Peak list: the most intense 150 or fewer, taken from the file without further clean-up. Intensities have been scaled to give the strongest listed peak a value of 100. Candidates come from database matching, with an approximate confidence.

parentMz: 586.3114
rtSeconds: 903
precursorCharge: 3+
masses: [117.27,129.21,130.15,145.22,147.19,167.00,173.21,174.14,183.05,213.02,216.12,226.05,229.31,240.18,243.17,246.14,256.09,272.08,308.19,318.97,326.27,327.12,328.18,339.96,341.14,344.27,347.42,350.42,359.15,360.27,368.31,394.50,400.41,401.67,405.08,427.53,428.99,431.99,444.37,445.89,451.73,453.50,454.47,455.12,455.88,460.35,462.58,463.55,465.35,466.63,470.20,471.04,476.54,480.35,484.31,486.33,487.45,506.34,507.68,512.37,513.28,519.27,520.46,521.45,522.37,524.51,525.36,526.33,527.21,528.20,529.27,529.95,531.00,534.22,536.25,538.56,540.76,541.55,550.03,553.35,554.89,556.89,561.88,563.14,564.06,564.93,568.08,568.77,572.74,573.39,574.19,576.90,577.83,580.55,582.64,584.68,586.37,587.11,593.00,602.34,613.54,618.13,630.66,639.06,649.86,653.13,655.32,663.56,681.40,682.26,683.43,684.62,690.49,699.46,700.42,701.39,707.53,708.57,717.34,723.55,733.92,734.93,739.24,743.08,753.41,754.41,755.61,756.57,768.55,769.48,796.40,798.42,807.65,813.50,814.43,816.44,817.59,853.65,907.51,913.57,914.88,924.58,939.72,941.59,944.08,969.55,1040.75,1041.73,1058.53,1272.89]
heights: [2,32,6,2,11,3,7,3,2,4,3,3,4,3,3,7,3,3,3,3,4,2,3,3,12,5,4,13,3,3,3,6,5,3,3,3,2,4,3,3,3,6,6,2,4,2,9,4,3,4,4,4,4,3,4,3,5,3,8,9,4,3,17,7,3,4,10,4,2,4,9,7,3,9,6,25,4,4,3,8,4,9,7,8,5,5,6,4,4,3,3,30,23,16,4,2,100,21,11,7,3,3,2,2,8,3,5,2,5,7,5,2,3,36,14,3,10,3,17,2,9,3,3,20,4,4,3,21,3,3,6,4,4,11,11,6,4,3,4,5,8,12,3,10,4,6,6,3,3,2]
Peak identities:
y1 +K 147.19
y2 +V 246.14
y4 +KI 487.45
y6 +PD 699.46
y7 +N 813.50
y8 +Q 941.59
y11 2+ +GSV 593.00
y12 2+ +N 649.86
y13 2+ +D 707.53
y14 2+ +A 743.08
y15 3+ +K 538.56
b2 +GS 145.22
b4 +KA 344.27
b6 +DN 573.39
b8 +GS 717.34
b9 +V 816.44
b11 +QN 1058.53
b11 2+ 529.95
b15 2+ 756.57
y1-H2O 129.21
y6 2+ or b8-H2O 2+ 350.42
precursor-H2O 3+ 580.55
y6 M+1 700.42
b9 M+1 817.59
Top hit: GSKADNGSVQNPDKIVK
Confidence: almost certain
Other possibilities: none
Mods: none
Formula: C73H125N23O27
Matched intensity: 29%
Backbone bonds with an ion: 12 of 16
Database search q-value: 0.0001
Observed mass: 1755.912 Da
Order not shown by the fragments: G1-S2, G7-S8, P12-D13, K14-I15

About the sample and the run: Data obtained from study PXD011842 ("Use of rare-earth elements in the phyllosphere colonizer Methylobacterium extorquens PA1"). Derived from Methylorubrum extorquens PA1. Sample details: strain: PA1; material: bacterial cells. The protein sample was treated with trypsin for digestion. These are HCD spectra acquired on Orbitrap Fusion. The fragment scans are low resolution (about ±0.5 m/z).